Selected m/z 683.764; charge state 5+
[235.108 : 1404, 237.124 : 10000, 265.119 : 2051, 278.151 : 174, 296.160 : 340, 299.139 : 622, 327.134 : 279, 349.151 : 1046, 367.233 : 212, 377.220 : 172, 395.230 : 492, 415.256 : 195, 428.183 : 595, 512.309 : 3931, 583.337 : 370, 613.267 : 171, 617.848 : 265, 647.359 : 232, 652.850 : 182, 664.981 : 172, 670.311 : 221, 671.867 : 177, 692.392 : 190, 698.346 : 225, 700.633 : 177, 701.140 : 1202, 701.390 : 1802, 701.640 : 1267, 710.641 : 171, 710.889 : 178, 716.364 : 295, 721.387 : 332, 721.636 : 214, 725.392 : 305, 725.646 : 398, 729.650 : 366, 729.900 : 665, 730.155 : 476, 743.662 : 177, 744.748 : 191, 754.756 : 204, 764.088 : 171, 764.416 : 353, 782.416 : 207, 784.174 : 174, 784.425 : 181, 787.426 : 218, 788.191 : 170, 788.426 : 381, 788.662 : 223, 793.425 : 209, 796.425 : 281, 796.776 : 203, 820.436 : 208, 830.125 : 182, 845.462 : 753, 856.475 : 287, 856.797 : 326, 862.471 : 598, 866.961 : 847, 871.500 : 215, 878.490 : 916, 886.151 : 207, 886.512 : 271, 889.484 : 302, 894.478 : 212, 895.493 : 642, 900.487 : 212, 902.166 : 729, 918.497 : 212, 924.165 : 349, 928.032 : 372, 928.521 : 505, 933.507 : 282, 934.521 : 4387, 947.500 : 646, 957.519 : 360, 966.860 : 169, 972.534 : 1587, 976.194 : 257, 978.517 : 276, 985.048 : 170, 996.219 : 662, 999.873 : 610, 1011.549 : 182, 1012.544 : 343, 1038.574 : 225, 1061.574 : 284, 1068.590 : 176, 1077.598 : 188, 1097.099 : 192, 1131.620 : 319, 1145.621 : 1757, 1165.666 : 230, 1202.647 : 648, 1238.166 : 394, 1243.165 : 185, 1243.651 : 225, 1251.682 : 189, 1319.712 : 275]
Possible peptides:
* TYYANPAVVRPHAQIPQRQYLPNSHPPTVV via the M+1 peak [90%]
Mods: none | Elemental formula: C156H237N45O42 | Intensity explained: 55% | Measured neutral mass: 3413.784 Da (M+1 peak)
Annotated peaks:
y4+	415.256
y5+	512.309
y9+	947.500
y15++	866.961
y22+++	845.462
y23+++	878.490
y24+++	902.166
y25+++	934.521
y26+++	972.534
y27+++	996.219
b2+	265.119
b3+	428.183
b5+	613.267
y17-H2O++	978.517
a2+	237.124
int(YA)	235.108
int(PPT-H2O)	278.151
int(PPT)	296.160
int(YY-CO)	299.139
int(YY)	327.134
int(YAN)	349.151
int(PAVV)	367.233
int(PPTV)	395.230

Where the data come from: In terms of species, the sample is from Homo sapiens. The sample: material: breast milk. Fragmentation = HCD.